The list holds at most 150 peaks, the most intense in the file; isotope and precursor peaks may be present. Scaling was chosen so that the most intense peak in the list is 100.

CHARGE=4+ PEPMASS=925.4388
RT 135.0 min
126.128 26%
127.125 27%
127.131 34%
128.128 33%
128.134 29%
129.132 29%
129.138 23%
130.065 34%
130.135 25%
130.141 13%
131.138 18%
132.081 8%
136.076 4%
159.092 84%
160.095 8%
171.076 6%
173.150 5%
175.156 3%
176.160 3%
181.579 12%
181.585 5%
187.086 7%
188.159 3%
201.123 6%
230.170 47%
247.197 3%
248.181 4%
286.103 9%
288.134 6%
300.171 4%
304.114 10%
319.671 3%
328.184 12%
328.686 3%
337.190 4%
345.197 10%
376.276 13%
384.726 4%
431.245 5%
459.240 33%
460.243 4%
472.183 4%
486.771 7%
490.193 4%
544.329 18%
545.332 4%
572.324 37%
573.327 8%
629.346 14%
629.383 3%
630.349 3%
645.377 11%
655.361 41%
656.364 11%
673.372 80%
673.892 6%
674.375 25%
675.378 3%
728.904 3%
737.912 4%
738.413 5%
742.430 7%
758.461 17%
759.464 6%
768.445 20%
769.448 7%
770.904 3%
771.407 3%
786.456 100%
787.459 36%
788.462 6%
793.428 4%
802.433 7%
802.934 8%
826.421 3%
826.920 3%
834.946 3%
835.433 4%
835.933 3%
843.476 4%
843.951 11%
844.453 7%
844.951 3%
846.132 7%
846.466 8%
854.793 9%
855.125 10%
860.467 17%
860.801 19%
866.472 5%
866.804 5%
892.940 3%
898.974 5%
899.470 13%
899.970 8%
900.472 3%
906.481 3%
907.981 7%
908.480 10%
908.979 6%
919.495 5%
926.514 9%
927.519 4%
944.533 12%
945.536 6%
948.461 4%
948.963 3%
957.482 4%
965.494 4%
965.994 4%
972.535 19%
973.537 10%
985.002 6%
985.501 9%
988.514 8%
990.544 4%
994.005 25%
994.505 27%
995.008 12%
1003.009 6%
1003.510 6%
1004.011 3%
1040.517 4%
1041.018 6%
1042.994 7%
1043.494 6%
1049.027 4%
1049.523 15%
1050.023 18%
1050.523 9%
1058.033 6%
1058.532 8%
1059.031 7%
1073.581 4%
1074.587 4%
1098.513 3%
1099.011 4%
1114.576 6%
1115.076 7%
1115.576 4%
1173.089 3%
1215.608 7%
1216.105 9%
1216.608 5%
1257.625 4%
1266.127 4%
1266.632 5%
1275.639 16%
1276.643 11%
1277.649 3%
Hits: {"[TMT6plex]-DNLTLWTSDLQGDQT[Phospho]EEK[TMT6plex]S[Phospho]K[TMT6plex]DEGLE": "very high, 98%"}
Modifications: a TMT 6/10/11-plex tag on the N-terminus, phosphorylation on T15, a TMT 6/10/11-plex tag on K18, phosphorylation on S19 and a TMT 6/10/11-plex tag on K20
Mass error: +0.1 ppm
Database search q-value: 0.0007
From protein: 14-3-3 protein I (14-3-3I, C0H4V6)
Position in protein: 238-262
Protein's organism: Plasmodium falciparum
Neutral mass: 3697.726 Da
Order not shown by the fragments: S8-D9, L10-S19, K20-E25
Interpreted peaks: 786.456 is b(5), 159.092 is immonium W, 673.372 is b(4), 230.170 is tag ion, 655.361 is b(4)-H2O, 572.324 is b(3), 787.459 is b(5) isotope, 127.131 is reporter ion, 128.128 is reporter ion, 459.240 is b(2), 128.134 is reporter ion, 129.132 is reporter ion, 127.125 is reporter ion, 126.128 is reporter ion, 674.375 is b(4) isotope, 130.135 is reporter ion, 129.138 is reporter ion, 768.445 is b(5)-H2O, 972.535 is b(6), 544.329 is a(3), 131.138 is reporter ion, 758.461 is a(5), 1275.639 is b(9), 130.141 is reporter ion, 1276.643 is b(9) isotope, 656.364 is b(4)-H2O isotope, 645.377 is a(4), 304.114 is internal-TSD, 345.197 is b(1), 973.537 is b(6) isotope, 286.103 is internal-TSD-H2O, 160.095 is immonium W isotope, 988.514 is y(7)-H3PO4, 802.934 is y(10)-H3PO4++ isotope, 573.327 is b(3) isotope, 769.448 is b(5)-H2O isotope, 1042.994 is y(14)-H3PO4++, 802.433 is y(10)-H3PO4++, 1043.494 is y(14)-H3PO4++ isotope, 788.462 is b(5) 2nd isotope, 759.464 is a(5) isotope, 288.134 is internal-WT, 919.495 is y(6), 738.413 is y(9)-H3PO4++ isotope, 431.245 is a(2), 1257.625 is b(9)-H2O, 737.912 is y(9)-H3PO4++, 1073.581 is b(7), 490.193 is internal-WTSD, 545.332 is a(3) isotope, 460.243 is b(2) isotope, 1074.587 is b(7) isotope, 300.171 is internal-LW, 892.940 is y(11)-H3PO4++, 675.378 is b(4) 2nd isotope, 1277.649 is b(9) 2nd isotope

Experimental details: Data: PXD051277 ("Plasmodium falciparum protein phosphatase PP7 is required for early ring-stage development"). The sample derives from Plasmodium falciparum 3D7. The sample: strain: 3D7 DiCre PP7-HA:loxP; material: schizonts (saponin-lysed parasite pellet); medium: RPMI 1640 with Albumax II in human erythrocytes; extract: SMOAC phosphopeptide enrichment, basic reversed-phase fractionation; tmt channels: vehicle (DMSO) vs rapamycin-induced PP7 disruption, 5 each; fraction: fraction 4. Enzyme used for proteolysis: trypsin. The instrument in this experiment was Orbitrap Eclipse; ions were fragmented by HCD.